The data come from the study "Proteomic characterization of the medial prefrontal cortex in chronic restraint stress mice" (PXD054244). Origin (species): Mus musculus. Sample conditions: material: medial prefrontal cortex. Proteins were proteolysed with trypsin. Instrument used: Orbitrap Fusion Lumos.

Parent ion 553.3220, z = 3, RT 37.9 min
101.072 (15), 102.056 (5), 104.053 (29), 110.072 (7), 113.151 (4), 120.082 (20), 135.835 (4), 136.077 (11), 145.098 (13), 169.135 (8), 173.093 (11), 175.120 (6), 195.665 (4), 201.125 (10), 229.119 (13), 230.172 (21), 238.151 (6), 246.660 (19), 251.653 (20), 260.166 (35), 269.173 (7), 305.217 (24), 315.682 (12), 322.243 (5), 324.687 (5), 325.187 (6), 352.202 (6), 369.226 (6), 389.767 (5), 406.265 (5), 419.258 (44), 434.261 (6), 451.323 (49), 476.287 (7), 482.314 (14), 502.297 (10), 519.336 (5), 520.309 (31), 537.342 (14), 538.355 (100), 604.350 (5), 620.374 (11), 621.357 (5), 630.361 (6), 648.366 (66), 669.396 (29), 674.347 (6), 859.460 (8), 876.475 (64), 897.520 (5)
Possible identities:
* [+304.2071]-NTQLDLMSK[+304.2071] [near certain, 99%]
Modified residues: a TMTpro tag on the N-terminus and a TMTpro tag on K9
Molecular formula: C59[13C]14H126N14[15N]4O22S
Error: +4.6 ppm
Bond coverage: 7 of 8
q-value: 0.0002
Organism: Mus musculus
Order taken from the database: L4-D5
Fragment matches:
101.072 15 imm(Q)
102.056 5 ?
104.053 29 imm(M)
110.072 7 ?
113.151 4 ?
120.082 20 ?
135.835 4 ?
136.077 11 ?
145.098 13 ?
169.135 8 ?
173.093 11 ?
175.120 6 ?
195.665 4 ?
201.125 10 internal-LD-CO
229.119 13 internal-LD
230.172 21 ?
238.151 6 ?
246.660 19 ?
251.653 20 ?
260.166 35 ?
269.173 7 ?
305.217 24 whole tag
315.682 12 ?
322.243 5 ?
324.687 5 ?
325.187 6 ?
352.202 6 ?
369.226 6 ?
389.767 5 ?
406.265 5 ?
419.258 44 b1
434.261 6 ?
451.323 49 y1
476.287 7 ?
482.314 14 ?
502.297 10 b2-H2O
519.336 5 ?
520.309 31 b2
537.342 14 ?
538.355 100 y2
604.350 5 ?
620.374 11 a3
621.357 5 ?
630.361 6 b3-H2O
648.366 66 b3
669.396 29 y3
674.347 6 ?
859.460 8 b5-NH3
876.475 64 b5
897.520 5 ?